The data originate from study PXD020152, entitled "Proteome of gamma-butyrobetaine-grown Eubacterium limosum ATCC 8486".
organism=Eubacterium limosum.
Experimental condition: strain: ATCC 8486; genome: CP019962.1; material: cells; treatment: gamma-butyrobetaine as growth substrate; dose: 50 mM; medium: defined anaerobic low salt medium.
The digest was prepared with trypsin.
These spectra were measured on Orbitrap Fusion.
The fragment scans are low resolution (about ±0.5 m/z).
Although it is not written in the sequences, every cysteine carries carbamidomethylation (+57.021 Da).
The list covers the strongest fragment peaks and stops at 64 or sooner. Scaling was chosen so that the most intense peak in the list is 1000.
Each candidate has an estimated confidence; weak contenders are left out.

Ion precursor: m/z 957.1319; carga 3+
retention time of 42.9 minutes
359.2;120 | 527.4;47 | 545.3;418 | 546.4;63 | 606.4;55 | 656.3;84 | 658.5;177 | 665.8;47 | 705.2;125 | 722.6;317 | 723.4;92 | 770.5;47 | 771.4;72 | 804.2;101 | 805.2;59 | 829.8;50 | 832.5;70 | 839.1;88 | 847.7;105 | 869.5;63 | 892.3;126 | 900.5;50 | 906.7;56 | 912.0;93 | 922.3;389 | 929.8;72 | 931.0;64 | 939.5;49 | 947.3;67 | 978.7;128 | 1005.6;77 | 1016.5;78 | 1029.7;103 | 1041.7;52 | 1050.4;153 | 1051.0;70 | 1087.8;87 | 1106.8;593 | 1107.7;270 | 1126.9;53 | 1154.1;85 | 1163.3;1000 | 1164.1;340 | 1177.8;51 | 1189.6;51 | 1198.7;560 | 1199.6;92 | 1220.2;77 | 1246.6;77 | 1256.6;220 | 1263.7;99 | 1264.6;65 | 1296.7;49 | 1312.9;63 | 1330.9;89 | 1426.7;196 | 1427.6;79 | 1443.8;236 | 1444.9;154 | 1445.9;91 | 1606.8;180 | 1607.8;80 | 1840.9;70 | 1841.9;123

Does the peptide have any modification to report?
No modification to report.

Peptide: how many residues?
It contains 25 residues.

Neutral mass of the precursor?
Taking the proton mass 1.00728 off the m/z and then multiplying by 3 gives 2868.374 Da.

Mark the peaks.
  359.2 y3
  545.3 y5
  658.5 y6
  771.4 y7
  900.5 y8
  1029.7 y9
  1263.7 y11
  1426.7 y12
  770.5 y13^2+
  892.3 y15^2+
  869.5 b8
  1016.5 b9
  1087.8 b10
  665.8 b12^2+
  1443.8 b13
  722.6 b13^2+
  1606.8 b14
  804.2 b14^2+
  847.7 b15^2+
  1840.9 b16
  1050.4 b18^2+
  1106.8 b19^2+
  1163.3 b20^2+
  1198.7 b21^2+
  1256.6 b22^2+
  527.4 y5-H2O
  1246.6 y11-NH3
  912.0 b16-H2O^2+
  1154.1 b20-H2O^2+
  1189.6 b21-H2O^2+
  546.4 y5 isotope
  1264.6 y11 isotope
  1427.6 y12 isotope
  1444.9 b13 isotope
  1607.8 b14 isotope

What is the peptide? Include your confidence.
LPGVFPEEFADQIYSFEELIADDPK
Estimated confidence: firm, 99%
Lower-ranked matches: none in contention